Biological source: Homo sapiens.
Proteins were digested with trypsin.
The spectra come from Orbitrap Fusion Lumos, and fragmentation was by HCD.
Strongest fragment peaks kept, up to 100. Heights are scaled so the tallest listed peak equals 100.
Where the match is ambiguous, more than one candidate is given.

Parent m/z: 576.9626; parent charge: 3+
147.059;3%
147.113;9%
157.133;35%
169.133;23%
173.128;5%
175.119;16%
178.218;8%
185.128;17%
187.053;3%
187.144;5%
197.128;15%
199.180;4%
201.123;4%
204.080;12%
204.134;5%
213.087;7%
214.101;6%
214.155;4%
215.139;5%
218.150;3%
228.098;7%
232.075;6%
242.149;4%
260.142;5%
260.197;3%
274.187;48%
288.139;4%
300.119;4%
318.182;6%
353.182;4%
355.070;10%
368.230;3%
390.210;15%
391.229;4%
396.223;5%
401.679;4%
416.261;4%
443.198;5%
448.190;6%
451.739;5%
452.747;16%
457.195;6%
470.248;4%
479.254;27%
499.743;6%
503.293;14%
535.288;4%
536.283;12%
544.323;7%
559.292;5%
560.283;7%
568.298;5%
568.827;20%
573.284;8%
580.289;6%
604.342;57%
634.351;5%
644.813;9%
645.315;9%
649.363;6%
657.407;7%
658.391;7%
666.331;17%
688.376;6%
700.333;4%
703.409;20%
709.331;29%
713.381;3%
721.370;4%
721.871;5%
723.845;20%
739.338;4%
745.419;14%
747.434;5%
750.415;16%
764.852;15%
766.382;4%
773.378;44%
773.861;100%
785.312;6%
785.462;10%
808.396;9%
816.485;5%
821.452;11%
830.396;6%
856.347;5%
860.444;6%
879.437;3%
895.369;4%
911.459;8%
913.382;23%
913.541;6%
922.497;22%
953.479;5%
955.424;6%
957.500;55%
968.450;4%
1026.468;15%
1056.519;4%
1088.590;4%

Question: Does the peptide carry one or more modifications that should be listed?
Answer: Yes, propionamide on C2.

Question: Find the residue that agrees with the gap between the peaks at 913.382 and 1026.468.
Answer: With a residue mass of 113.084, leucine or isoleucine (L/I) matches the gap of 113.086.

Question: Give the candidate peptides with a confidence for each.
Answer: LC(pam)TDHGSQLVTITNR [good, 90%]

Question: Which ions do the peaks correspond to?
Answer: y1 175.119 | y3 390.210 | y4 503.293 | y5 604.342 | y6 703.409 | y7 816.485 | y13^2 721.370 | y14^2 808.396 | b2 288.139 | b8 913.382 | b8^2 457.195 | b9 1026.468 | b8-H2O 895.369 | b8-H2O^2 448.190 | a2 260.142 | y13^2 13C 721.871